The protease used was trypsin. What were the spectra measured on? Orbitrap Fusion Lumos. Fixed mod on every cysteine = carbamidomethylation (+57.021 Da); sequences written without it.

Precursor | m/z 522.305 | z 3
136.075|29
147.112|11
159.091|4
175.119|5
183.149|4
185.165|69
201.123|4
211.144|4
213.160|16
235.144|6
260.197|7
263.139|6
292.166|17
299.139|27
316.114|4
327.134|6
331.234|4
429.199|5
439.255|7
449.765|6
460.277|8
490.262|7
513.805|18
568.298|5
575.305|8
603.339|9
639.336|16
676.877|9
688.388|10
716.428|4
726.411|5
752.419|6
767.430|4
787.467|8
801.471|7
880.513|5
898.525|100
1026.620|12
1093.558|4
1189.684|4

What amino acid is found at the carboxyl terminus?
Lysine (K).

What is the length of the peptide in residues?
The peptide is 13 residues long.

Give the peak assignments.
147.112 -> y1 | 260.197 -> y2 | 331.234 -> y3 | 460.277 -> y4 | 575.305 -> y5 | 688.388 -> y6 | 801.471 -> y7 | 898.525 -> y8 | 449.765 -> y8^2+ | 1026.620 -> y9 | 1189.684 -> y10 | 676.877 -> y11^2+ | 726.411 -> y12^2+ | 213.160 -> b2 | 880.513 -> y8-H2O | 185.165 -> a2 | 183.149 -> int PL-CO | 211.144 -> int PL | 235.144 -> int VY-CO | 263.139 -> int VY | 292.166 -> int YK | 299.139 -> int YY-CO | 316.114 -> int DEA | 327.134 -> int YY | 429.199 -> int LDEA | 439.255 -> int PLLD | 568.298 -> int PLLDE | 639.336 -> int PLLDEA | 136.075 -> imm Y

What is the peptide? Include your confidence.
LVYYKPLLDEAIK, probability 99%

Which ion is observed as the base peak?
mz=898.525; ion=y8; description=the last 8 residues (PLLDEAIK), charge 1+

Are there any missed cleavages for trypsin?
Missed cleavages: none.